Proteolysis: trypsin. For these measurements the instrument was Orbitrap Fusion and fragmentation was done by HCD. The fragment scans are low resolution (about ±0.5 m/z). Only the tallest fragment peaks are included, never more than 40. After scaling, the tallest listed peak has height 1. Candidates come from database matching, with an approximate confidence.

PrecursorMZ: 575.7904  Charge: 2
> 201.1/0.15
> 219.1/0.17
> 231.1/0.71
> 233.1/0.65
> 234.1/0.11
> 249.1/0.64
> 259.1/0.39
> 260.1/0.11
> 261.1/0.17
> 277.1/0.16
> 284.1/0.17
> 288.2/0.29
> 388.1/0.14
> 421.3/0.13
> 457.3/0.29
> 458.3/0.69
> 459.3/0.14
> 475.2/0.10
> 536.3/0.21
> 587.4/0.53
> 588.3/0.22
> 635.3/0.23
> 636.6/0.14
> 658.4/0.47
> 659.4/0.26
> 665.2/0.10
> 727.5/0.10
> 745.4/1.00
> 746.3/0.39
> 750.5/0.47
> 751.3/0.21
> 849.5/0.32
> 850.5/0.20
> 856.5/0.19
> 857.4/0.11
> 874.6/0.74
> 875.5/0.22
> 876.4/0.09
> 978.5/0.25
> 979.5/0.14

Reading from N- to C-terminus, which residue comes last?
R = arginine.

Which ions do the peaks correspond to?
288.2,y2
458.3,y4
587.4,y5
658.4,y6
745.4,y7
874.6,y8
277.1,b2
750.5,b7
727.5,y7-18
856.5,y8-18
259.1,b2-18
388.1,b3-18
475.2,b4-18
249.1,a2
536.3,a5
459.3,y4 13C
588.3,y5 13C
659.4,y6 13C
746.3,y7 13C
751.3,b7 13C
875.5,y8 13C

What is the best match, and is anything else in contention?
1) EFESAEGILR (prob. 99%)

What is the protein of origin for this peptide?
RNA-binding motif protein 25 (RBM25, Q8VY15), residues 250 to 259; number of other genes with the same peptide: 3.

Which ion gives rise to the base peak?
The peak at m/z 745.4 is the ion y7, which here means the last 7 residues (SAEGILR), charge 1+.